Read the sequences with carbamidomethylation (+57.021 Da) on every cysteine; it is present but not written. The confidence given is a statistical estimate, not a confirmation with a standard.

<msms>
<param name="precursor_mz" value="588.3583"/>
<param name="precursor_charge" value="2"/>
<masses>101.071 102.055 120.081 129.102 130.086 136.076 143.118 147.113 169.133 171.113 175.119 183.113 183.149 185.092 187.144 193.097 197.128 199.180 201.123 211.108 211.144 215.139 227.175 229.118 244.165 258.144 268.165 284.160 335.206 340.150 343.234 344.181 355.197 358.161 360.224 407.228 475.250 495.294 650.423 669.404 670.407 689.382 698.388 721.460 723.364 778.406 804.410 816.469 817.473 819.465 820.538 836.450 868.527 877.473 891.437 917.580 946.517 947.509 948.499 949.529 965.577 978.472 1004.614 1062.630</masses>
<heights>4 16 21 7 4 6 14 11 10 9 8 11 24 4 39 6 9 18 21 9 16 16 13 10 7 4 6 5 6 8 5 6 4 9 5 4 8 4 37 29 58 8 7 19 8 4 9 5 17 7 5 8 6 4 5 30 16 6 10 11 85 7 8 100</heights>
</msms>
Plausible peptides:
1. LPPGGLAVLNPK (90%)
PTMs: none
Calculated monoisotopic mass: 1174.7074 Da
Precursor error: -4.5 ppm
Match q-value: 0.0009
Order not fixed by the main ion series: G4-N10
Assignments:
  129.10 y1-H2O
  130.09 y1-NH3
  147.11 y1
  183.15 a2
  211.14 b2
  244.17 y2
  495.29 internal PGGLAV
  868.53 y9
  965.58 y10
  1062.63 y11

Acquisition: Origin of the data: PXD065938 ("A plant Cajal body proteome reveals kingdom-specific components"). The sample is from Nicotiana benthamiana. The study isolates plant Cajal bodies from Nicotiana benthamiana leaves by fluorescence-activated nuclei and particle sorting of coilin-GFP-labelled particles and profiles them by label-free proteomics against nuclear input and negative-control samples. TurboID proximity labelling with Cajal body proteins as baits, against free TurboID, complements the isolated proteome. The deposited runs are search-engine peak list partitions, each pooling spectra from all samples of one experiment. Sample details: material: leaf nuclear fractions and isolated Cajal bodies; extract: fluorescence-activated sorted nuclei and particles, crosslink reversed; method: label-free, Orbitrap Exploris 480, top20 HCD; pooled peak list. Digested with trypsin. Where isotope peaks gave a fragment's charge, it was converted to its singly charged m/z.